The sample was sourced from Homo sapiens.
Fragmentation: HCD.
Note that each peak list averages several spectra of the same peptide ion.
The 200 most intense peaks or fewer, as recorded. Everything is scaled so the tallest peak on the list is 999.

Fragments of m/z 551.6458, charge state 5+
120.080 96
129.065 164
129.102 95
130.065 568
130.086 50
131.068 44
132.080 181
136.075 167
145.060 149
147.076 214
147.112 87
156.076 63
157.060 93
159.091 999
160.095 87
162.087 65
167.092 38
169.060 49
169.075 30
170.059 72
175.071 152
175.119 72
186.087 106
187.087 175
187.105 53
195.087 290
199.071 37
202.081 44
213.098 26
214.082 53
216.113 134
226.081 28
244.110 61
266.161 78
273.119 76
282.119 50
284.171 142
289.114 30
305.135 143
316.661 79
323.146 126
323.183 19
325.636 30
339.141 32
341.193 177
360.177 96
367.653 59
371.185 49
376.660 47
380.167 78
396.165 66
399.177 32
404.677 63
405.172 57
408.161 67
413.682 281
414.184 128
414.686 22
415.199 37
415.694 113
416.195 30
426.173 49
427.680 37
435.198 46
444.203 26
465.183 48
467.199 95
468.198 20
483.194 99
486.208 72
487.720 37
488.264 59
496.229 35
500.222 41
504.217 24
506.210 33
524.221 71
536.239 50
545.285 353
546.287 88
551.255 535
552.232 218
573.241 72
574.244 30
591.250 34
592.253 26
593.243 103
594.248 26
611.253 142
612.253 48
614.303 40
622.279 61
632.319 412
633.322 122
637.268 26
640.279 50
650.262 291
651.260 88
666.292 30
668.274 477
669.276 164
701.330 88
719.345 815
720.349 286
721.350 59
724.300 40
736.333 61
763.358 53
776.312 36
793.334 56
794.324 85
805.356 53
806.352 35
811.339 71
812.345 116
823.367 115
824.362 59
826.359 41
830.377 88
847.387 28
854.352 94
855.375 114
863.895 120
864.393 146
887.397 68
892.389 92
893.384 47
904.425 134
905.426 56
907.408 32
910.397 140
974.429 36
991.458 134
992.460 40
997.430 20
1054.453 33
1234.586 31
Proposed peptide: GQHGSGSGWSSSNGPHGSVSGQSSGFGHK
Confidence in the match: 99%
Alternative assignments: none
Mods: none
Molecular formula: C113H164N40O42
Theoretical neutral mass: 2753.1927 Da
Bonds covered: 21 of 28
Protein: Hornerin (HRNR, Q86YZ3)
Species: Homo sapiens
Residues the ladder does not order: G1-Q2, S12-N13, G14-H16, G17-V19, G21-Q22
Matched peaks: 159.09 Imm-W | 719.35 y7 | 668.27 b8 | 632.32 y6 | 545.29 y5 | 650.26 b8-H2O | 195.09 HG internal | 720.35 y7 M+1 | 147.08 SS-CO internal | 341.19 y3 | 669.28 b8 M+1 | 175.07 SS internal | 145.06 GS internal | 864.39 y18++ M+1 | 305.14 b3-H2O | 611.25 b7 | 284.17 y2 | 904.43 y9 | 216.11 GW-CO internal | 991.46 y10 | 323.15 b3 | 633.32 y6 M+1 | 863.90 y18++ | 415.69 y8-NH3++ | 186.09 b2 | 593.24 b7-H2O | 120.08 Imm-F | 360.18 y7++ | 467.20 b5 | 129.10 y1-H2O | 854.35 b9 | 157.06 SS-H2O internal | 701.33 y7-H2O | 830.38 y8-NH3 | 651.26 b8-H2O M+1 | 546.29 y5 M+1 | 160.10 Imm-W M+1 | 147.11 y1 | 316.66 y6++ | 266.16 y2-H2O | 380.17 b4 | 273.12 SGQ internal | 524.22 b6 | 887.40 y9-NH3 | 244.11 GW internal | 721.35 y7 M+2 | 488.26 y4 | 905.43 y9 M+1 | 187.11 SV internal | 763.36 y16++ | 282.12 HGS internal | 130.09 y1-NH3 | 640.28 a8 | 169.06 b2-NH3 | 612.25 b7 M+1 | 202.08 SN internal | 826.36 a9 | 614.30 y6-H2O | 992.46 y10 M+1 | 167.09 HG-CO internal | 415.20 y8-H2O++ | 427.68 b9++ | 487.72 y10-NH3++ | 974.43 y10-NH3 | 496.23 y10++ | 506.21 b6-H2O | 399.18 GFGH internal | 907.41 y19++ | 339.14 HGSG internal | 1234.59 y13 | 289.11 SSN internal | 325.64 b8-H2O++ | 416.20 y8-NH3++ M+1 | 444.20 y9-NH3++ | 594.25 b7-H2O M+1 | 468.20 b5 M+1 | 323.18 y3-H2O